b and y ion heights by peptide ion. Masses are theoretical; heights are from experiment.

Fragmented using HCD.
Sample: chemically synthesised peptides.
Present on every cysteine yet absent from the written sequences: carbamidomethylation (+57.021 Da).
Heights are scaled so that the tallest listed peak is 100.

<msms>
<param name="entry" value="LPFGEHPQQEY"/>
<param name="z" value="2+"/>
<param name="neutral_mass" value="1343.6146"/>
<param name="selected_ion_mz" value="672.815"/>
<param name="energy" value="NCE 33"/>
<productMz>182.081 211.144 311.124 358.213 439.182 453.727 517.756 544.277 567.241 582.278 616.273 664.294 681.336 801.353 906.447 987.417 1034.505 1134.485 1163.548 1231.538</productMz>
<ab>85 43 9 6 13 18 12 10 7 15 47 100 58 10 29 49 28 79 10 39</ab>
<assignment>"y1" "b2" "y2" "b3" "y3" "b8++" "b9++" "b5" "y4" "b10++" "y10++" "y5" "b6" "y6" "b8" "y8" "b9" "y9" "b10" "y10"</assignment>
</msms>

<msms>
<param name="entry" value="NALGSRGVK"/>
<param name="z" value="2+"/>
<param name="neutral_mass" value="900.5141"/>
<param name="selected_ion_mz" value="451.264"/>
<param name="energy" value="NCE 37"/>
<productMz>147.113 186.087 299.171 358.724 394.243 546.336 603.357 716.441 787.478</productMz>
<ab>14 44 12 13 10 11 100 81 7</ab>
<assignment>"y1" "b2" "b3" "y7++" "y8++" "y5" "y6" "y7" "y8"</assignment>
</msms>

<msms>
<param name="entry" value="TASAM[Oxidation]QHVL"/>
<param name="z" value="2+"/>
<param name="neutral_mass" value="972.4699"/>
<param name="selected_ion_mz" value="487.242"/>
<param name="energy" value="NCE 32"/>
<productMz>132.102 173.092 231.170 260.124 322.165 357.684 368.229 372.161 401.200 496.288 643.323 714.360 743.314 801.392 872.429</productMz>
<ab>11 95 7 8 8 8 35 2 10 10 37 29 4 100 10</ab>
<assignment>"y1" "b2" "y2" "b3" "y5++" "y6++" "y3" "b7++" "y7++" "y4" "y5" "y6" "b7" "y7" "y8"</assignment>
</msms>

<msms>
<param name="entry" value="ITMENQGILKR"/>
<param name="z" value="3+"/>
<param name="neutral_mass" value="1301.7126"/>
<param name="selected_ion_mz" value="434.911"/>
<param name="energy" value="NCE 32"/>
<productMz>175.119 208.653 215.139 293.705 303.214 346.180 357.735 414.756 416.298 479.277 529.382 544.798 564.808 586.404 595.322 714.462 774.345 828.505 957.548 1088.588</productMz>
<ab>57 1 29 3 23 1 4 34 52 41 16 63 1 100 48 37 1 72 65 2</ab>
<assignment>"y1" "y3++" "b2" "y5++" "y2" "b3" "y6++" "y7++" "y3" "y8++" "y4" "y9++" "b10++" "y5" "y10++" "y6" "b7" "y7" "y8" "y9"</assignment>
</msms>

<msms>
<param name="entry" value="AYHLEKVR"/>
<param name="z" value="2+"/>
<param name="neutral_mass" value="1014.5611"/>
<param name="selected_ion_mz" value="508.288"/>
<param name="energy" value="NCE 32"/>
<productMz>175.119 235.108 274.187 322.708 372.167 391.238 402.282 472.769 485.251 531.325 614.293 644.409 742.388 781.468 841.457 944.531</productMz>
<ab>8 2 2 1 29 100 9 15 4 32 2 58 1 25 1 1</ab>
<assignment>"y1" "b2" "y2" "y5++" "b3" "y6++" "y3" "y7++" "b4" "y4" "b5" "y5" "b6" "y6" "b7" "y7"</assignment>
</msms>

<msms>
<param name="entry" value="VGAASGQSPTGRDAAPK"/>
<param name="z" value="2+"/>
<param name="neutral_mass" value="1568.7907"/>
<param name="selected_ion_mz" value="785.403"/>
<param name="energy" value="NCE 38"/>
<productMz>147.113 157.097 228.134 244.166 299.171 315.203 386.240 443.225 456.749 500.265 501.267 571.283 592.805 628.305 636.321 657.368 658.315 671.839 707.358 714.389 735.868 815.437 912.490 999.522 1069.538 1127.580 1184.565 1184.602 1255.603 1271.634 1326.640 1342.671</productMz>
<ab>18 26 44 100 8 8 11 3 2 3 3 2 4 1 5 1 1 5 3 6 6 5 57 45 3 8 44 44 9 28 26 5</ab>
<assignment>"y1" "b2" "b3" "y2" "b4" "y3" "y4" "b6" "y9++" "y10++" "y5" "b7" "y12++" "b14++" "y13++" "y6" "b8" "y14++" "y15++" "y7" "y16++" "y8" "y9" "y10" "b12" "y11" "b13" "y12" "b14" "y13" "b15" "y14"</assignment>
</msms>

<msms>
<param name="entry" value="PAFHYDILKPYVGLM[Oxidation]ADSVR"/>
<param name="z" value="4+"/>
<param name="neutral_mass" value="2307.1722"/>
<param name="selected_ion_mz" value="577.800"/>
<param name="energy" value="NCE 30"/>
<productMz>169.097 175.119 274.145 274.187 316.166 347.663 361.219 366.161 404.205 422.703 453.224 476.246 501.266 538.961 547.283 612.308 616.288 673.351 694.319 722.885 731.315 737.714 751.396 807.403 807.938 844.399 864.424 957.483 974.487 1085.578 1223.609</productMz>
<ab>11 11 2 3 11 25 31 14 6 6 9 46 9 5 100 5 6 4 44 6 10 3 49 4 32 19 8 25 7 4 3</ab>
<assignment>"b2" "y1" "y5++" "y2" "b3" "y6++" "y3" "b6++" "y7++" "b7++" "b4" "y4" "b13+++" "b14+++" "y5" "y11++" "b5" "b11++" "y6" "b12++" "b6" "y19+++" "b13++" "y7" "b14++" "b7" "y8" "b8" "b17++" "b9" "y11"</assignment>
</msms>

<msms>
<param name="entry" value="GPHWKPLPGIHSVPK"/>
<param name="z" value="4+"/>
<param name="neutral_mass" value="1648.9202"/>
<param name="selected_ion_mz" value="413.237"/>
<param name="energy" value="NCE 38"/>
<productMz>147.113 155.081 244.166 284.166 292.140 303.661 343.234 352.187 369.219 408.729 417.745 430.266 478.220 542.309 567.325 606.315 703.367 737.430 834.483 970.526</productMz>
<ab>34 36 100 11 61 4 5 9 3 14 31 11 17 5 11 9 3 9 12 3</ab>
<assignment>"y1" "b2" "y2" "y5++" "b3" "b5++" "y3" "b6++" "y7++" "b7++" "y8++" "y4" "b4" "b10++" "y5" "b5" "b6" "y7" "y8" "b9"</assignment>
</msms>

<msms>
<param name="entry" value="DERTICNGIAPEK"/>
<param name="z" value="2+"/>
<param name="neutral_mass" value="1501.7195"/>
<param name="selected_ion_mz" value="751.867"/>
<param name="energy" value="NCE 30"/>
<productMz>147.113 245.077 276.155 373.208 444.245 473.706 629.832 694.354 728.394 775.340 889.383 946.405 1059.489 1130.526 1387.700</productMz>
<ab>38 11 10 100 42 5 9 70 5 4 4 20 28 74 5</ab>
<assignment>"y1" "b2" "y2" "y3" "y4" "b8++" "y11++" "y12++" "y7" "b6" "b7" "b8" "b9" "b10" "y12"</assignment>
</msms>

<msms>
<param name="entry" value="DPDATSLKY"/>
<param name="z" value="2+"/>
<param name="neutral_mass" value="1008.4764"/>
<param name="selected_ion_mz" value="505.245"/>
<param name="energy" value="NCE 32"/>
<productMz>182.081 213.087 310.176 328.114 399.151 423.260 447.732 500.199 510.292 587.231 611.340 682.377 700.315 797.404 894.457</productMz>
<ab>65 78 100 96 35 21 61 16 38 12 54 42 8 82 5</ab>
<assignment>"y1" "b2" "y2" "b3" "b4" "y3" "y8++" "b5" "y4" "b6" "y5" "y6" "b7" "y7" "y8"</assignment>
</msms>